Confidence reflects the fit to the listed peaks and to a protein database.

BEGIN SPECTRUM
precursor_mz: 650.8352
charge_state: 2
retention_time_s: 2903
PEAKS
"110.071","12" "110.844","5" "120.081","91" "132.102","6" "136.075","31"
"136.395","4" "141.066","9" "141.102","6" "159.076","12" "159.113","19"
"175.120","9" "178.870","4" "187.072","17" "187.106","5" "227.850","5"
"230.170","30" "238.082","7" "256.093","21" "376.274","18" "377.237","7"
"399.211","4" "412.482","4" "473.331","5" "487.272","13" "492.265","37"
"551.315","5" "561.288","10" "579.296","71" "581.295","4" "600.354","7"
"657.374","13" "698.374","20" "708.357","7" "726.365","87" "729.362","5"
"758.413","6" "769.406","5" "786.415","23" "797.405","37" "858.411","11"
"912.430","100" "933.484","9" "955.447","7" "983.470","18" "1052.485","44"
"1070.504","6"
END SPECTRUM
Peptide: (+229.16)-FDSFADASVL
Est. probability: 99%
Other contenders: none in contention
Molecular formula: C57[13C]4H90N11[15N]O19; Calculated monoisotopic mass: 1299.6550 Da; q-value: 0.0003; Protein match: Retinol-binding protein 3 (RBP3, P10745); Protein's organism: Homo sapiens; Precursor neutral mass: 1299.656 Da; Termini: one end was not made by the enzyme
Annotation: y1 at 132.102, b1 at 377.237, b2 at 492.265, b3 at 579.296, b4 at 726.365, b5 at 797.405, b6 at 912.430, b7 at 983.470, b8 at 1070.504, b3-H2O at 561.288, b4-H2O at 708.357, b8-H2O at 1052.485, a4 at 698.374, a5 at 769.406, AS-H2O internal at 141.066, AS internal at 159.076, SV-CO internal at 159.113, AD internal at 187.072, SV internal at 187.106, F immonium at 120.081, tag ion at 230.170

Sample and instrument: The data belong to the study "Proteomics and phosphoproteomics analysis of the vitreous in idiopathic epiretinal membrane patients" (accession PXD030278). Sample species: Homo sapiens. Sample conditions: material: vitreous humor. The protease used was trypsin. Instrument used: Orbitrap Exploris 480. Fragmentation used: HCD.